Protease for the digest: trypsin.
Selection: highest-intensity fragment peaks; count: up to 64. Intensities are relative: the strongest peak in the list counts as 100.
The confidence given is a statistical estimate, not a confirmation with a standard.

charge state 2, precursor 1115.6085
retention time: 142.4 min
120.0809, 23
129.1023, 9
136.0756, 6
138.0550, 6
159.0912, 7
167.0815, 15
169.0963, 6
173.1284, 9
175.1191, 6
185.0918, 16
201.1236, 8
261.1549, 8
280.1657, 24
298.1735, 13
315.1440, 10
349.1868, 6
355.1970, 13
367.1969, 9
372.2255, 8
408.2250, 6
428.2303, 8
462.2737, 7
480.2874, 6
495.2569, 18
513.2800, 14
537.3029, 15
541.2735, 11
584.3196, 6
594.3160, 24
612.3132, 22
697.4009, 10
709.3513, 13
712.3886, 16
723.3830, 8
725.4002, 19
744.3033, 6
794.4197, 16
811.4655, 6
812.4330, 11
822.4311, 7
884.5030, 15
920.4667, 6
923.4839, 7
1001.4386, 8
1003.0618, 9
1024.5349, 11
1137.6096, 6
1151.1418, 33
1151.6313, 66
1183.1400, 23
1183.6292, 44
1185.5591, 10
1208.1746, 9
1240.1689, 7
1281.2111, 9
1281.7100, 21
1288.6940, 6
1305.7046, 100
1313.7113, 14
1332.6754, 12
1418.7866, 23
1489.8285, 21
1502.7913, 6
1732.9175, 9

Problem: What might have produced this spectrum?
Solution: SLPSLGWALPALTTLDVSFNK
Confidence in the match: 99%

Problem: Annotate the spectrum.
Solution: 261.15 (y2 +NK); 408.23 (y3 +F); 495.26 (y4 +S); 594.32 (y5 +V); 709.35 (y6 +D); 822.43 (y7 +L); 923.48 (y8 +T); 1024.53 (y9 +T); 1137.61 (y10 +L); 1305.70 (y12 +PA); 1418.79 (y13 +L); 1489.83 (y14 +A); 1732.92 (y16 +GW); 201.12 (b2 +SL); 298.17 (b3 +P); 812.43 (b8); 129.10 (y1-H2O); 1288.69 (y12-NH3); 280.17 (b3-H2O); 367.20 (b4-H2O); 480.29 (b5-H2O); 537.30 (b6-H2O); 723.38 (b7-H2O); 794.42 (b8-H2O); 173.13 (a2); 167.08 (int(PS-H2O)); 169.10 (int(PA)); 185.09 (int(PS)); 315.14 (int(GWA)); 355.20 (int(PSLG)); 428.23 (int(LGWA)); 541.27 (int(PSLGW)); 612.31 (int(PSLGWA)); 120.08 (immonium F); 159.09 (immonium W)

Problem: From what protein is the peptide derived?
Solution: Platelet glycoprotein Ib alpha chain (Gp1ba, O35930), residues 107 to 127.

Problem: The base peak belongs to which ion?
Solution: The ion at m/z 1305.7046 is y12, corresponding to the last 12 residues (PALTTLDVSFNK), charge 1+.